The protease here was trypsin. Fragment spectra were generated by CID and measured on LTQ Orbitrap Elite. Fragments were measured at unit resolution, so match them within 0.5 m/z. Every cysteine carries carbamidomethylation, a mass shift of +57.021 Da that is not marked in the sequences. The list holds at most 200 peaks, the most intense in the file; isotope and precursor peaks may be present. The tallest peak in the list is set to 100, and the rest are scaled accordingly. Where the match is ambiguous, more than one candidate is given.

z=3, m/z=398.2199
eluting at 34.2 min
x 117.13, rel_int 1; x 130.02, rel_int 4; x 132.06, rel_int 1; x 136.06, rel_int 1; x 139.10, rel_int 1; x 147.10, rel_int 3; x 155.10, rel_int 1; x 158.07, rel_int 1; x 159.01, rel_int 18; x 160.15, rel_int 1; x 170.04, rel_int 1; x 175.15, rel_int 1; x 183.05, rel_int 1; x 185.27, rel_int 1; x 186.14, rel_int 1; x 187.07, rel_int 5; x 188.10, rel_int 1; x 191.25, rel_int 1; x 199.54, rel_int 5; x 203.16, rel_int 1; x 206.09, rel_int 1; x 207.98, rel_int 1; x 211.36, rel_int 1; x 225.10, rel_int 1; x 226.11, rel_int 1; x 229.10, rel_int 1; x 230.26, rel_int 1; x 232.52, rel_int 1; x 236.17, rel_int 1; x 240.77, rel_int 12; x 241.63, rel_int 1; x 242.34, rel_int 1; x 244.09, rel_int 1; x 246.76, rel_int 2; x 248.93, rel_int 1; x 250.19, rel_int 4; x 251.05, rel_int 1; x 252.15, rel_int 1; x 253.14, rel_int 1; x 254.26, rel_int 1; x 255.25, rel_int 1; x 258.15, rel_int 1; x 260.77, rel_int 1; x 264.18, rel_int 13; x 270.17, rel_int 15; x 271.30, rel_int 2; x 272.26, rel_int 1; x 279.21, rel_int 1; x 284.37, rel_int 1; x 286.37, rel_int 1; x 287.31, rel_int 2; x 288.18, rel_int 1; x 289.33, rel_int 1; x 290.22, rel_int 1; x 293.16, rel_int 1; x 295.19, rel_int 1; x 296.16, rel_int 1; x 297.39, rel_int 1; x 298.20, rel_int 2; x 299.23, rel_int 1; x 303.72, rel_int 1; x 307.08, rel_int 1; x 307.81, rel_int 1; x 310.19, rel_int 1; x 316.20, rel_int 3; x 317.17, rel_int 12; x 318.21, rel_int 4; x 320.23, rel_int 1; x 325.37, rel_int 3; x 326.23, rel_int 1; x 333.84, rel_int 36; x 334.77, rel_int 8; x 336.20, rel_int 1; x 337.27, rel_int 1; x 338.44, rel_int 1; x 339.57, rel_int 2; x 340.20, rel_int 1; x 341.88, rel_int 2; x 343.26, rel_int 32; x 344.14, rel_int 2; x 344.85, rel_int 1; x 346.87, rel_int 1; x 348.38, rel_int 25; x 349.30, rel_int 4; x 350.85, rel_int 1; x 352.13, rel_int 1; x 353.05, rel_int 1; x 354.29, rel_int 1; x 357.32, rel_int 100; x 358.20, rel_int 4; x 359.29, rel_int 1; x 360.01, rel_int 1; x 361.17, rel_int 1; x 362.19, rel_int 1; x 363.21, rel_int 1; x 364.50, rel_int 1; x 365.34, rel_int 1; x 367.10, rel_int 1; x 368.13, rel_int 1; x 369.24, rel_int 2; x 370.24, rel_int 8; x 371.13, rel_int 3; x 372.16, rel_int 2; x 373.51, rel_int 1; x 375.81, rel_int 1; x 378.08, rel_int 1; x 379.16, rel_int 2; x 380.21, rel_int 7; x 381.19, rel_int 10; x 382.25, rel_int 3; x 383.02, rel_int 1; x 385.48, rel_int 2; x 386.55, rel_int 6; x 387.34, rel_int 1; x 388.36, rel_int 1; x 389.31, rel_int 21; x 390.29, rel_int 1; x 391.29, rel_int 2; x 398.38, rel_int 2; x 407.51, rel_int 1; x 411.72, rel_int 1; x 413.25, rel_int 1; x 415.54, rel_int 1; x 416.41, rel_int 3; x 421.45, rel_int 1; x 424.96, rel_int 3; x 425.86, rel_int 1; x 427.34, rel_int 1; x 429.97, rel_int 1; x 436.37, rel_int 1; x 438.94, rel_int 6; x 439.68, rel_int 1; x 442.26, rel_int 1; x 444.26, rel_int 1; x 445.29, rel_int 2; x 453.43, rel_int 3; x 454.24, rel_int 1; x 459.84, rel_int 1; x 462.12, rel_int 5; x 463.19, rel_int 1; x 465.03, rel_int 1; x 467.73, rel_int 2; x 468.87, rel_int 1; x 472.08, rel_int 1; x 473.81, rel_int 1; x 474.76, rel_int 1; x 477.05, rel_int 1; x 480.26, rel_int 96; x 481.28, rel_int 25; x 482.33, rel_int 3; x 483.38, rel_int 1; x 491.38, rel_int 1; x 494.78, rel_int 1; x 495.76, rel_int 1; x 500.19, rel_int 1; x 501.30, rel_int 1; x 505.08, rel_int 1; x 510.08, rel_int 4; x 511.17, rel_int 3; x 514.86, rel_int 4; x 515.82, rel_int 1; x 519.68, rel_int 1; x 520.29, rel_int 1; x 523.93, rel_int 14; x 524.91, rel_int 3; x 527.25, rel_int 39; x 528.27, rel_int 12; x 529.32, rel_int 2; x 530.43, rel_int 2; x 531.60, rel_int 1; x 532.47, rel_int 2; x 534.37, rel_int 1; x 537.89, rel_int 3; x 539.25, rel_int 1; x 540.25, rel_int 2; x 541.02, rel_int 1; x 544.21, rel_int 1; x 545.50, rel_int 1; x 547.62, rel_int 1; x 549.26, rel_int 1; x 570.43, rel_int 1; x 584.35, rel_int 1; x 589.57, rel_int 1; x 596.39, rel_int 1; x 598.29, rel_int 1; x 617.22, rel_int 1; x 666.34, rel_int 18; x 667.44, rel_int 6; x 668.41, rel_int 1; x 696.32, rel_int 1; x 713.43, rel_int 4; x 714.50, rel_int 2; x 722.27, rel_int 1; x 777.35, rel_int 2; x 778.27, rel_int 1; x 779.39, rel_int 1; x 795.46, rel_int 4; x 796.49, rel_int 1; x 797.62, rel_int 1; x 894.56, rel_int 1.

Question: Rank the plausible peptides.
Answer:
1. RLQEWYK[Acetyl]K | 99%

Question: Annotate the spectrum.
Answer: b5++ = 357.32 | y3 = 480.26 | b4 = 527.25 | y4++ = 333.84 | y3 isotope = 481.28 | b5-H2O++ = 348.38 | y5-H2O++ = 389.31 | y4 = 666.34 | imm. W = 159.01 | b2 = 270.17 | b7++ = 523.93 | b4++ = 264.18 | y3++ = 240.77 | b4 isotope = 528.27 | y2 = 317.17 | b3-NH3 = 381.19 | a3 = 370.24 | b3-H2O = 380.21 | b6++ = 438.94 | y4 isotope = 667.44 | b5 = 713.43 | y1-NH3 = 130.02 | y5 = 795.46 | y1 = 147.10 | b3-NH3 isotope = 382.25 | y5-H2O = 777.35 | b5 isotope = 714.50 | y5-H2O isotope = 778.27 | y5 isotope = 796.49

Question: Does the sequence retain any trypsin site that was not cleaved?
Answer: 1, located after R1.

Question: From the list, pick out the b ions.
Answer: b2, b4, b5, b6 and b7.

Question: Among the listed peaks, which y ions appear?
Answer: y1, y2, y3, y4 and y5.

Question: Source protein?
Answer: Histone acetyltransferase p300 (EP300, Q09472), residues 1462 to 1469; it is shared, with other genes numbering 1.